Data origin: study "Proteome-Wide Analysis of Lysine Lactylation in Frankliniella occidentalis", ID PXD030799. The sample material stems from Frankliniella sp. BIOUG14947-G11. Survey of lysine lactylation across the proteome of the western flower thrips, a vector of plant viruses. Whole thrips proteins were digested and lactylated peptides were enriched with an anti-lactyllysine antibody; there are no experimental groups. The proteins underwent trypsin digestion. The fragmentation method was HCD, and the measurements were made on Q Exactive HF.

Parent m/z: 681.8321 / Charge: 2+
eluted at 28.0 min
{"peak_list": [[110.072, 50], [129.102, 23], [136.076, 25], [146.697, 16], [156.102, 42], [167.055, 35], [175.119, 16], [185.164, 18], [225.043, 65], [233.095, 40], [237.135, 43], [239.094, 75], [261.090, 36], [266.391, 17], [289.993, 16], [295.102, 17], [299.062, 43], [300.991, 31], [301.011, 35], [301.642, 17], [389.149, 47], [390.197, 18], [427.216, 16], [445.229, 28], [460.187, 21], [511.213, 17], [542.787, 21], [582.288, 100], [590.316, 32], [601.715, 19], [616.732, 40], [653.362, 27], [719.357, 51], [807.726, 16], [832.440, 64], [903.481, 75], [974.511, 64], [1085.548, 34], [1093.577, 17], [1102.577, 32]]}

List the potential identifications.
1) MEQAALEK(lac)DAGK | strong

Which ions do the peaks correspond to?
y4 at 390.197, y5 at 590.316, y6 at 719.357, y7 at 832.440, y8 at 903.481, y9 at 974.511, y10 at 1102.577, b2 at 261.090, b3 at 389.149, b4 at 460.187, y1-H2O at 129.102, y10-NH3 at 1085.548, y10-H2O^2 at 542.787, a2 at 233.095

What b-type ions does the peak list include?
b2, b3 and b4.

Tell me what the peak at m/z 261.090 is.
m/z 261.090 corresponds to b2, i.e. the first 2 residues (ME), charge 1+.

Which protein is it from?
Endocuticle structural glycoprotein SgAbd-1-like (LOC113202003, A0A9C6XST1, Frankliniella occidentalis), residues 93 to 104 (shared; other genes: 10).